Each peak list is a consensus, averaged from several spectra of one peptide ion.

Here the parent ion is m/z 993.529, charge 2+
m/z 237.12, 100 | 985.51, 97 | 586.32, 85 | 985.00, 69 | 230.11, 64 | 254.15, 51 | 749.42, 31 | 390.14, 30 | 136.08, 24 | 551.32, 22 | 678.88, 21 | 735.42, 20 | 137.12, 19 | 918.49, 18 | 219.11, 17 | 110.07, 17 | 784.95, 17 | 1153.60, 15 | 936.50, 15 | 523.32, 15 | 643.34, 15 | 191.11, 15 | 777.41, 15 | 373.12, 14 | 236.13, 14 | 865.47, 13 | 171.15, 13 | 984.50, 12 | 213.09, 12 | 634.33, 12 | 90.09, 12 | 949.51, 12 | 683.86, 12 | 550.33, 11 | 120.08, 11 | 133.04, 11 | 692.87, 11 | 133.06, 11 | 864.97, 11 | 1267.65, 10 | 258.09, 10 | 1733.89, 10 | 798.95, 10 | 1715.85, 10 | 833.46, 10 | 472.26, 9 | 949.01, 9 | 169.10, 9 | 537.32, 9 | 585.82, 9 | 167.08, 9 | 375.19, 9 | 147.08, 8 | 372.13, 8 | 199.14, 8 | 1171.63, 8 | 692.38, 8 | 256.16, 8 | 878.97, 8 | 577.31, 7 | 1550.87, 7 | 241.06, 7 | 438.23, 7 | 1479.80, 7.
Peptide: VVGYSQDYSNAIVEAVK(+8)K(+8) - tentative
Explained peaks:
* 199.14 = b(2)+
* 256.16 = b(3)+
* 634.33 = b(6)+
* 137.12 = y(1)-H2O+
* 171.15 = a(2)+
* 984.50 = p-H2O++
* 985.00 = p-NH3++
* 136.08 = Y immonium
* 985.51 = p-NH3++ isotope

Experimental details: The sample was obtained from Escherichia coli. Method used for fragmentation: HCD.